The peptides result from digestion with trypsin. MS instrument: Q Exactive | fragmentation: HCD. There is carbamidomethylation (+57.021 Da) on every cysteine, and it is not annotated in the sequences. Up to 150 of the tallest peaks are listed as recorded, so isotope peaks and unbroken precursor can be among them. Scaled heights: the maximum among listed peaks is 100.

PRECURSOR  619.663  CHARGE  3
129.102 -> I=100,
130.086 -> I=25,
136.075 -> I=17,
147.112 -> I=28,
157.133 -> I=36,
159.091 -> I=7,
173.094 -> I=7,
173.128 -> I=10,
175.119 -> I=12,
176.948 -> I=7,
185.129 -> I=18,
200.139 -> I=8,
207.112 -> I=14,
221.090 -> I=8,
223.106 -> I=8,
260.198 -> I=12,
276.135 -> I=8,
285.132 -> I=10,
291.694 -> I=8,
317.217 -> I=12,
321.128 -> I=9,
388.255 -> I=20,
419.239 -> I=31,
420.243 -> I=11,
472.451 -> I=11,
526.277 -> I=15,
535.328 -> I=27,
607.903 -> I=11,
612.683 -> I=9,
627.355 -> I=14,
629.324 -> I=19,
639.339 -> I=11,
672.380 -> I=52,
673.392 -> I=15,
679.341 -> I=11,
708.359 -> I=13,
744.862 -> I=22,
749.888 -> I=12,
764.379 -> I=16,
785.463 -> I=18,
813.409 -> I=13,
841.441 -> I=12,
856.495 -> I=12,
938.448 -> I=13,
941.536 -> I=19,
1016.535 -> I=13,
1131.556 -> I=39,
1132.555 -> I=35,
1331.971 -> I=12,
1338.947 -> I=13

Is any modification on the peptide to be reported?
No reportable modification.

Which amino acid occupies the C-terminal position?
It is lysine (K).

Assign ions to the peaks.
  147.112 y_1 +K
  260.198 y_2 +L
  317.217 y_3 +G
  388.255 y_4 +A
  535.328 y_5 +F
  672.380 y_6 +H
  785.463 y_7 +I
  856.495 y_8 +A
  1016.535 y_9 +C
  1131.556 y_10 +D
  708.359 y_13 2+ +NAV
  185.129 b_2 +AL
  627.355 b_6
  841.441 b_8 +VD
  129.102 y_1-H2O
  130.086 y_1-NH3
  764.379 y_14-NH3 2+
  157.133 a_2
  276.135 FAG internal
  285.132 HF internal
  1132.555 y_10 isotope

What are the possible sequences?
1. ALKENAVDCAIHFAGLK (confidence 0.99)

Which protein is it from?
UDP-glucose 4-epimerase (galE, E6MFA7, Pseudoramibacter alactolyticus), residues 68 to 84.

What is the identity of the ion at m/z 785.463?
m/z 785.463, ion y_7, the last 7 residues (IHFAGLK), charge 1+.

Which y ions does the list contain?
y1, y2, y3, y4, y5, y6, y7, y8, y9, y10 and y13.